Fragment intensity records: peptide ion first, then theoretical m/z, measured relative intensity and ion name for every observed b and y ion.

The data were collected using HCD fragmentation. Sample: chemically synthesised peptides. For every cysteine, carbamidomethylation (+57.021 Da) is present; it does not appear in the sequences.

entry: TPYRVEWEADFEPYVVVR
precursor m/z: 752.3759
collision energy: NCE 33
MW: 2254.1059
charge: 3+
#Peak m/z,Abundance,label
732.4403,999,y6
366.7238,218,y6^2
1247.5691,207,b10
746.3832,167,b6
861.4828,145,y7
472.3242,143,y4
635.3875,142,y5
624.2882,141,b10^2
1061.5051,108,b8
932.4625,105,b7
1008.5513,103,y8
373.2558,100,y3
531.2562,92,b8^2
175.1190,79,y1
1123.5782,78,y9
1194.6154,59,y10
466.7349,56,b7^2
1523.6802,51,b12
1132.5422,39,b9
274.1874,38,y2
518.2722,36,b4
566.7747,30,b9^2
1394.6376,29,b11
617.3406,28,b5
199.1077,28,b2
373.6952,20,b6^2
1029.0100,11,y16^2
697.8224,10,b11^2
1077.5364,9,y17^2
947.4783,9,y15^2
318.1974,6,y5^2

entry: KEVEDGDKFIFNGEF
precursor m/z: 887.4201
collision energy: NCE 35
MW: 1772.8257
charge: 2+
#Peak m/z,Abundance,label
773.3312,999,b7
166.0863,681,y1
357.2133,647,b3
601.2828,561,b5
1048.4945,426,b9
901.4261,405,b8
258.1448,361,b2
1161.5786,353,b10
524.7509,302,b9^2
486.2558,283,b4
581.2930,144,b10^2
658.3043,138,b6
1308.6471,126,b11
466.1932,85,y4
352.1503,79,y3
654.8271,78,b11^2
613.2617,71,y5
295.1288,61,y2
451.2167,54,b8^2

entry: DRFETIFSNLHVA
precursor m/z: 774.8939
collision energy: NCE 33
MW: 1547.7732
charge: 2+
#Peak m/z,Abundance,label
680.8359,999,b11^2
1223.6055,719,b10
1110.5215,436,b9
326.1823,362,y3
730.3701,312,b12^2
762.3781,193,b6
612.3064,161,b10^2
909.4465,120,b7
455.2269,95,b7^2
996.4785,73,b8
717.3804,69,y12^2
649.2940,57,b5
189.1234,56,y2
548.2463,47,b4
555.7643,47,b9^2
439.2664,46,y4
498.7429,43,b8^2
553.3093,37,y5
640.3413,35,y6
787.4097,33,y7
272.1353,31,b2
1360.6644,19,b11
381.6927,16,b6^2
900.4938,15,y8
1001.5414,13,y9

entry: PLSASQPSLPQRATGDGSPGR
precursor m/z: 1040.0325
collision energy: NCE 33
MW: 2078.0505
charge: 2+
#Peak m/z,Abundance,label
473.2467,999,y5
1606.8184,512,b16
748.3842,104,y15^2
329.1932,100,y3
175.1190,81,y1
298.1761,66,b3
211.1441,54,b2
584.3038,53,b6
817.3799,45,y9
645.2951,43,y7
369.2133,38,b4
599.7998,35,y12^2
934.9641,34,y19^2
416.2252,28,y4
656.3419,27,y13^2
746.3428,23,y8
1750.8718,20,b18